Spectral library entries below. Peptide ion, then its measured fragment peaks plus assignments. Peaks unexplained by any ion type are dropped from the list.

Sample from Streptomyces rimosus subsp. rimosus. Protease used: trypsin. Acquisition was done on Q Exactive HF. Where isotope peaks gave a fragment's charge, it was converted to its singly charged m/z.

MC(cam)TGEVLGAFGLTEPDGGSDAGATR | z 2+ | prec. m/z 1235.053
(175.120,11) <y1> / (262.086,5) <internal C(cam)T> / (264.083,3) <a2> / (270.110,2) <internal PDG> / (276.167,3) <y2>
(286.141,5) <internal GEV> / (288.119,9) <internal TGE> / (292.079,11) <b2> / (387.190,8) <internal TGEV> / (393.128,3) <b3>
(404.226,8) <y4> / (448.150,13) <internal C(cam)TGE> / (450.151,3) <b4> / (475.264,41) <y5> / (551.198,3) <a5>
(561.178,3) <b5-H2O> / (579.193,12) <b5> / (590.294,5) <y6> / (650.270,6) <a6> / (677.329,3) <y7>
(678.264,6) <b6> / (734.350,3) <y8> / (791.364,74) <y9> / (906.389,3) <y10> / (919.407,8) <b9>
(1003.447,100) <y11> / (1066.473,3) <b10> / (1114.490,5) <y12-H2O> / (1132.491,21) <y12> / (1346.619,18) <y14>
(1403.644,75) <y15> / (1532.695,2) <y16-H2O> / (1550.712,80) <y16> / (1621.752,14) <y17> / (1660.774,3) <y18-H2O>
(1661.762,3) <y18-NH3> / (1791.855,67) <y19>
Probability correct: 99%